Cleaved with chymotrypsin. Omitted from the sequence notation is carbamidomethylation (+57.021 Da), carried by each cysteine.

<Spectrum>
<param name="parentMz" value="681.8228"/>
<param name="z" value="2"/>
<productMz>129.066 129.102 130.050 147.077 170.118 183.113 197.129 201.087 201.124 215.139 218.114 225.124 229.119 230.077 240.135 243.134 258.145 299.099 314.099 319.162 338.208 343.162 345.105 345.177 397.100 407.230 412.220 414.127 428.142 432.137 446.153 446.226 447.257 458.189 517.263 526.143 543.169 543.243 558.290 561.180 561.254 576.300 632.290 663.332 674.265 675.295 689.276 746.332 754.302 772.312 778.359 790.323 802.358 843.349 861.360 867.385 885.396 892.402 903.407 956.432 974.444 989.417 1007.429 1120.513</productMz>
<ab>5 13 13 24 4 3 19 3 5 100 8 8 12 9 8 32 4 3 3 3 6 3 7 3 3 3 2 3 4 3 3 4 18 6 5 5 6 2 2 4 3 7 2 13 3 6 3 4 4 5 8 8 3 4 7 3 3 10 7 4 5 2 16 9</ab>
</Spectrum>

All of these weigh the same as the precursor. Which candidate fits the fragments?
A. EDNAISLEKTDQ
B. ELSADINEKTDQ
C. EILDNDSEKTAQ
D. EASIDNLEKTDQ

Best fit: C

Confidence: 99%
Peak identities: {"215.139": "a2", "243.134": "b2", "147.077": "y1", "447.257": "y4", "1007.429": "y9", "663.332": "y6", "130.050": "y1-NH3", "229.119": "internal LD", "892.402": "y8", "1120.513": "y10", "230.077": "internal DN", "778.359": "y7", "240.135": "internal EK-H2O", "218.114": "y2", "225.124": "b2-H2O", "576.300": "y5", "345.105": "internal DND", "338.208": "b3-H2O", "458.189": "internal LDND", "129.066": "y1-H2O", "201.124": "internal LD-CO", "446.226": "internal SEKT", "258.145": "internal EK", "446.153": "internal NDSE", "343.162": "internal LDN", "432.137": "internal DNDS", "201.087": "y2-NH3", "345.177": "internal SEK", "319.162": "y3", "558.290": "y5-H2O", "989.417": "y9-H2O"}